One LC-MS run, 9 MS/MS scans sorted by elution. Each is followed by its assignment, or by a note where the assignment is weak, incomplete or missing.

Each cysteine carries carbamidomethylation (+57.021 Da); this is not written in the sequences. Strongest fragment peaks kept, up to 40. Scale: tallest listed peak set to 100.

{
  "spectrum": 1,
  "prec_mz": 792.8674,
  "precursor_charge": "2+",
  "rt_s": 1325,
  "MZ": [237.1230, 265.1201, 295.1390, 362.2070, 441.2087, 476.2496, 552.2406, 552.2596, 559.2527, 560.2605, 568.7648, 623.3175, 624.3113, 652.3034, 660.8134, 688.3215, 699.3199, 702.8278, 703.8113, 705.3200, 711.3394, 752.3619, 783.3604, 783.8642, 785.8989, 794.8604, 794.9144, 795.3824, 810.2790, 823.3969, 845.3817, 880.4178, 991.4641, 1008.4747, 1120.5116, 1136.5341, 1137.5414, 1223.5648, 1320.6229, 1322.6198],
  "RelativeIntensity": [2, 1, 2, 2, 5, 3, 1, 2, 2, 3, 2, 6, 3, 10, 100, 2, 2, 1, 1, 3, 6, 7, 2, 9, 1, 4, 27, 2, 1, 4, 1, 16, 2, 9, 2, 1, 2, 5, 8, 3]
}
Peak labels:
362.2070 → y_4+
476.2496 → y_5+
623.3175 → y_6+
752.3619 → y_7+
823.3969 → y_8+
880.4178 → y_9+
1008.4747 → y_10+
1136.5341 → y_11+
568.7648 → y_11++
1223.5648 → y_12+
1320.6229 → y_13+
660.8134 → y_13++
711.3394 → y_14++
265.1201 → b_2+
705.3200 → b_6+
991.4641 → y_10-NH3+
560.2605 → y_11-NH3++
652.3034 → y_13-NH3++
702.8278 → y_14-NH3++
559.2527 → b_5-H2O+
237.1230 → a_2+
783.8642 → precursor-H2O++
441.2087 → internal PSQQ
1137.5414 → y_11+ isotope
Suggested sequence: YTPSQQGAEFNSGAK (firm)
Molecular formula: C68H101N19O25
Cleavages seen: 11 of 14
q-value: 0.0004
Stretches of unproven order: S12-K15

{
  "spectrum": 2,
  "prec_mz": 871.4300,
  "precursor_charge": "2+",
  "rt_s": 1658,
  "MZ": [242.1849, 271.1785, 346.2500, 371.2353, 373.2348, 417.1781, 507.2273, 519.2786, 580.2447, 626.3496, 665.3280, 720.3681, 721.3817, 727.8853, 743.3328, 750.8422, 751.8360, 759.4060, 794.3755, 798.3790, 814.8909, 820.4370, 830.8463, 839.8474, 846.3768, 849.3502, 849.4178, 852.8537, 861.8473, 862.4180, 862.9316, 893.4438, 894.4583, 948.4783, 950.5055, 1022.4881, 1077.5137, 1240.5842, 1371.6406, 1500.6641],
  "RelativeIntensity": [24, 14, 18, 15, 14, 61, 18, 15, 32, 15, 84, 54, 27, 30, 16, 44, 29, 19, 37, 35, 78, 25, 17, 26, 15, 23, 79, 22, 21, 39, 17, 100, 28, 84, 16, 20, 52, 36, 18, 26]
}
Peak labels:
346.2500 → y_3+
720.3681 → y_6+
849.4178 → y_7+
948.4783 → y_8+
1077.5137 → y_9+
1240.5842 → y_10+
1371.6406 → y_11+
1500.6641 → y_12+
750.8422 → y_12++
814.8909 → y_13++
242.1849 → b_2+
371.2353 → b_3+
665.3280 → b_5+
794.3755 → b_6+
893.4438 → b_7+
1022.4881 → b_8+
798.3790 → b_13++
862.4180 → precursor-H2O++
862.9316 → precursor-NH3++
Suggested sequence: IKEMYEVEMNEAKK (firm)
Molecular formula: C75H124N18O25S2
Cleavages seen: 10 of 13
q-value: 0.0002
Stretches of unproven order: M9-E11, A12-K13

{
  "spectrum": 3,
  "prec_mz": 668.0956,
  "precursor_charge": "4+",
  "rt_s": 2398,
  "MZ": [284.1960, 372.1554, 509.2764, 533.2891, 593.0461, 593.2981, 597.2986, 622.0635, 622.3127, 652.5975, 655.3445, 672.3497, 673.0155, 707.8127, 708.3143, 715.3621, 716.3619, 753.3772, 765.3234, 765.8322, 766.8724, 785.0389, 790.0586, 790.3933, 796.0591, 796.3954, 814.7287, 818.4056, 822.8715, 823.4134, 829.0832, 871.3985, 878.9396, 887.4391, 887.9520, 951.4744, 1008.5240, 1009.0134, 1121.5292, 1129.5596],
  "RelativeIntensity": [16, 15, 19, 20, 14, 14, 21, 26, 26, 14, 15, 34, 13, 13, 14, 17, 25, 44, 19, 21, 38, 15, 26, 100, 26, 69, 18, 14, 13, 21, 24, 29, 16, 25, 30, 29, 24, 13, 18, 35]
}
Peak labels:
533.2891 → y_4+
766.8724 → y_12++
823.4134 → y_13++
887.4391 → y_14++
951.4744 → y_15++
672.3497 → y_16+++
715.3621 → y_17+++
1129.5596 → y_18++
753.3772 → y_18+++
796.0591 → y_19+++
597.2986 → y_19++++
829.0832 → y_20+++
622.0635 → y_20++++
284.1960 → b_3+
655.3445 → b_6+
878.9396 → y_14-NH3++
509.2764 → b_5-NH3+
372.1554 → internal QNE
622.3127 → y_20++++ isotope
796.3954 → y_19+++ isotope
Suggested sequence: ALVQNELQQLHQAEQDKYKEEK (good)
Molecular formula: C115H185N33O40
Cleavages seen: 10 of 21
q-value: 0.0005
Stretches of unproven order: A1-L2, H11-Y18, K19-K22

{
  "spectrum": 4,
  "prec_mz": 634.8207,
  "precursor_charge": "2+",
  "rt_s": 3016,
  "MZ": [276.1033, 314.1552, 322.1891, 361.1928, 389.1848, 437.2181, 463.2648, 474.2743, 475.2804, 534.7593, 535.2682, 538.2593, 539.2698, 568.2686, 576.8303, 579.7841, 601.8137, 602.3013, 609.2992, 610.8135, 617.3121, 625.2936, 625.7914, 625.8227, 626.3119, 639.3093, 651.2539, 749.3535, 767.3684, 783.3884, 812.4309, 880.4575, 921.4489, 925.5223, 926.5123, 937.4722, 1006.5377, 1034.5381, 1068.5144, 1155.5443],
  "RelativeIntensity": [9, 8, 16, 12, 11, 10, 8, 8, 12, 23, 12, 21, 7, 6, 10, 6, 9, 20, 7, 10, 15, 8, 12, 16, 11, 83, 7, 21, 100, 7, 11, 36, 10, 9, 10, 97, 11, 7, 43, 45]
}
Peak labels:
322.1891 → y_2+
437.2181 → y_3+
538.2593 → y_4+
639.3093 → y_5+
767.3684 → y_6+
880.4575 → y_7+
937.4722 → y_8+
1068.5144 → y_9+
534.7593 → y_9++
1155.5443 → y_10+
389.1848 → b_4+
749.3535 → y_6-H2O+
314.1552 → b_3-H2O+
361.1928 → a_4+
276.1033 → internal SMG
Suggested sequence: ISMGLQTTDFR (firm)
Molecular formula: C54H89N15O18S
Cleavages seen: 9 of 10
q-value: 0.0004
Stretches of unproven order: F10-R11

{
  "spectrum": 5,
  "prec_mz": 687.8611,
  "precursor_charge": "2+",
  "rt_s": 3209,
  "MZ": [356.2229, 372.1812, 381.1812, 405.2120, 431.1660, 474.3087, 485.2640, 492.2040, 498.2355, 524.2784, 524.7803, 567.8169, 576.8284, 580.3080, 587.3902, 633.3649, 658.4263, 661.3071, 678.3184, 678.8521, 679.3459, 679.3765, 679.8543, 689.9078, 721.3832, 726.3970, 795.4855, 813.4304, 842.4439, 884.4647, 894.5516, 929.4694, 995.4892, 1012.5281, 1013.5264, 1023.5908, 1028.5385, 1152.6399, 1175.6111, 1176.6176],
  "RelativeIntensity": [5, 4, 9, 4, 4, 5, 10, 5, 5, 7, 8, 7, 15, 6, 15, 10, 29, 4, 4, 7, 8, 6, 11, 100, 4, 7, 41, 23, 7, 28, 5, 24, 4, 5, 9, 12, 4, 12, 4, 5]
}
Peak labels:
580.3080 → y_5+
679.3765 → y_6+
842.4439 → y_7+
929.4694 → y_8+
1028.5385 → y_9+
1175.6111 → y_10+
678.3184 → b_6-H2O+
678.8521 → precursor-H2O++
679.3459 → precursor-NH3++
1176.6176 → y_10+ isotope
Suggested sequence: QAFVSYVQAYAK (good)
Molecular formula: C65H95N15O18
Cleavages seen: 6 of 11
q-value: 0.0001
Stretches of unproven order: Q1-A2, Q8-K12

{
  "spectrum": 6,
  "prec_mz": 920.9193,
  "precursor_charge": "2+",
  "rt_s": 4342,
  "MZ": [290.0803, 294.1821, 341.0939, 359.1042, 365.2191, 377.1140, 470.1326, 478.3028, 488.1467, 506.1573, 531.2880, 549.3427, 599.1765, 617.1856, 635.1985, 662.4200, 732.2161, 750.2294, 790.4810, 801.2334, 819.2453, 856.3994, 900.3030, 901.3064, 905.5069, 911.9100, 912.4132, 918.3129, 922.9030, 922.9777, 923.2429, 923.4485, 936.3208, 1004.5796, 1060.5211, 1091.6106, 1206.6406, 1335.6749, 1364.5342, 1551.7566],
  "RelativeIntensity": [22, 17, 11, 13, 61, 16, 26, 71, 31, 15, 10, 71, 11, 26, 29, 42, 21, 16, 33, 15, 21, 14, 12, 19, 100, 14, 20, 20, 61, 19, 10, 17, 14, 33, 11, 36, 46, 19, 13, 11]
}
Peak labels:
294.1821 → y_2+
365.2191 → y_3+
478.3028 → y_4+
549.3427 → y_5+
662.4200 → y_6+
790.4810 → y_7+
905.5069 → y_8+
1004.5796 → y_9+
1091.6106 → y_10+
1206.6406 → y_11+
1335.6749 → y_12+
1551.7566 → y_14+
856.3994 → y_15++
290.0803 → b_2+
377.1140 → b_3+
506.1573 → b_4+
635.1985 → b_5+
750.2294 → b_6+
936.3208 → b_8+
359.1042 → b_3-H2O+
488.1467 → b_4-H2O+
617.1856 → b_5-H2O+
732.2161 → b_6-H2O+
819.2453 → b_7-H2O+
918.3129 → b_8-H2O+
911.9100 → precursor-H2O++
912.4132 → precursor-NH3++
Suggested sequence: ECSEEDSVDQLALAFK (firm)
Molecular formula: C77H121N19O31S
Cleavages seen: 14 of 15
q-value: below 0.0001
Stretches of unproven order: F15-K16

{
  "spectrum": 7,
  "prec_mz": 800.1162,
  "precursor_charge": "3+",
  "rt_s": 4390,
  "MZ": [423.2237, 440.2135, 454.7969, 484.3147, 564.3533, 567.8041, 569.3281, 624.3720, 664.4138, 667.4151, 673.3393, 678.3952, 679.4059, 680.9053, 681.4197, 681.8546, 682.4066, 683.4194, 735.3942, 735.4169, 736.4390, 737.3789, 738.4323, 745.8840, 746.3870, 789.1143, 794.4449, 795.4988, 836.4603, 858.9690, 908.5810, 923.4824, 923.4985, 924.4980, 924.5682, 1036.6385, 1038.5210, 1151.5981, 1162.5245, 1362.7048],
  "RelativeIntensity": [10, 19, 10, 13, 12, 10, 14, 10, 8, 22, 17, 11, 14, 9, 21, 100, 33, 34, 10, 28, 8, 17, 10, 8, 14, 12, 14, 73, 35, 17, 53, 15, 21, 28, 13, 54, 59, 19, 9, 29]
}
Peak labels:
564.3533 → y_4+
678.3952 → y_5+
735.4169 → y_6+
836.4603 → y_7+
923.4985 → y_8+
1038.5210 → y_9+
1151.5981 → y_10+
1362.7048 → y_12+
681.8546 → y_12++
745.8840 → y_13++
858.9690 → y_15++
569.3281 → b_5+
682.4066 → b_6+
795.4988 → b_7+
908.5810 → b_8+
454.7969 → b_8++
1036.6385 → b_9+
624.3720 → b_11++
680.9053 → b_12++
738.4323 → b_13++
673.3393 → y_12-NH3++
737.3789 → y_13-NH3++
794.4449 → precursor-NH3+++
440.2135 → internal PNLD
746.3870 → y_13++ isotope
Suggested sequence: LKEPTIILQPNLDSTGNYIIR (firm)
Molecular formula: C108H180N28O33
Cleavages seen: 12 of 20
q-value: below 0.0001
Stretches of unproven order: L1-T5, P10-N11, Y18-R21

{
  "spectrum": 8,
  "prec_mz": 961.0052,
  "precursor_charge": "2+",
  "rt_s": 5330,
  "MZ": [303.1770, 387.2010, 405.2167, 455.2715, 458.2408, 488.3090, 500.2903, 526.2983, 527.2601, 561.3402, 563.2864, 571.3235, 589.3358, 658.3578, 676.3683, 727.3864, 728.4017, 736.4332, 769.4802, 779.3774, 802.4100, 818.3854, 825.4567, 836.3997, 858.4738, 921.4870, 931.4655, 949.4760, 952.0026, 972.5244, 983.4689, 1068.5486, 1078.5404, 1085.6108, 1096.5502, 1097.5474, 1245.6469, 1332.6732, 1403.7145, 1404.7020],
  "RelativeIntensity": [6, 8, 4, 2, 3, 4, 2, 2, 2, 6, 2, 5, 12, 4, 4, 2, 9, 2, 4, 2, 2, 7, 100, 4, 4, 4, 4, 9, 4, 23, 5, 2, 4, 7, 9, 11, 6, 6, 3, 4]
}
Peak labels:
303.1770 → y_3+
728.4017 → y_7+
825.4567 → y_8+
972.5244 → y_9+
1085.6108 → y_10+
1245.6469 → y_11+
1332.6732 → y_12+
1403.7145 → y_13+
802.4100 → y_15++
405.2167 → b_4+
589.3358 → b_6+
676.3683 → b_7+
836.3997 → b_8+
949.4760 → b_9+
1096.5502 → b_10+
1404.7020 → b_13+
387.2010 → b_4-H2O+
500.2903 → b_5-H2O+
571.3235 → b_6-H2O+
658.3578 → b_7-H2O+
818.3854 → b_8-H2O+
931.4655 → b_9-H2O+
1078.5404 → b_10-H2O+
561.3402 → a_6+
921.4870 → a_9+
1068.5486 → a_10+
952.0026 → precursor-H2O++
1097.5474 → b_10+ isotope
Suggested sequence: GFISLASCLFPPNTIGAR (firm)
Molecular formula: C87H137N23O24S
Cleavages seen: 11 of 17
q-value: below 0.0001
Stretches of unproven order: G1-I3, P12-N13, T14-I15, G16-R18

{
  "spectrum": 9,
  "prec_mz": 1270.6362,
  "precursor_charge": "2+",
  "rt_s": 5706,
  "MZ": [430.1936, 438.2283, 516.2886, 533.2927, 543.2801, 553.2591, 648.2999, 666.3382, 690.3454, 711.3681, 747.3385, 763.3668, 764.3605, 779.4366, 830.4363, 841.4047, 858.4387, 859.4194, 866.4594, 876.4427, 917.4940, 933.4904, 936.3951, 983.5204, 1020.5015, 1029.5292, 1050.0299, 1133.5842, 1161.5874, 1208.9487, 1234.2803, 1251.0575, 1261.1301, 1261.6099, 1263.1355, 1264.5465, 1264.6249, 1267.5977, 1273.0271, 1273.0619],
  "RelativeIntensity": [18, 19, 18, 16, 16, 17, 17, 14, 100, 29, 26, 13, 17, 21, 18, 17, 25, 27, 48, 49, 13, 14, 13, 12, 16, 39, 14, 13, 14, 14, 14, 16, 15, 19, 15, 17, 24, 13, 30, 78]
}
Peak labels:
438.2283 → y_4+
553.2591 → y_5+
666.3382 → y_6+
779.4366 → y_7+
866.4594 → y_8+
1029.5292 → y_9+
430.1936 → b_4+
543.2801 → b_5+
690.3454 → b_6+
876.4427 → b_8+
1020.5015 → b_10+
1161.5874 → y_22-H2O++
858.4387 → b_8-H2O+
859.4194 → b_8-NH3+
1261.6099 → precursor-H2O++
Suggested sequence: ISDNLFSVGSGSIYAYSILDAGYK (tentative); else ISDNIFSVGSGSIYAYSILDAGYK (tentative)
Leucine and isoleucine cannot be told apart here.

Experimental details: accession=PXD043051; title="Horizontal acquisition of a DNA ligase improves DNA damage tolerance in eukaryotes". Source organism: Adineta vaga. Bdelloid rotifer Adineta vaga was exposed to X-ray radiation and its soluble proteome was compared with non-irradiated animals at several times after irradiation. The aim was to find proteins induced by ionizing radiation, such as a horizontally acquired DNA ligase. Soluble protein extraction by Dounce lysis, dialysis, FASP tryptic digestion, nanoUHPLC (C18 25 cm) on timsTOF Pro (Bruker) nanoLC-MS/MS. Sample details: material: whole animal soluble protein extract. The proteins were cleaved with trypsin. The experiment used timsTOF Pro as its mass spectrometer.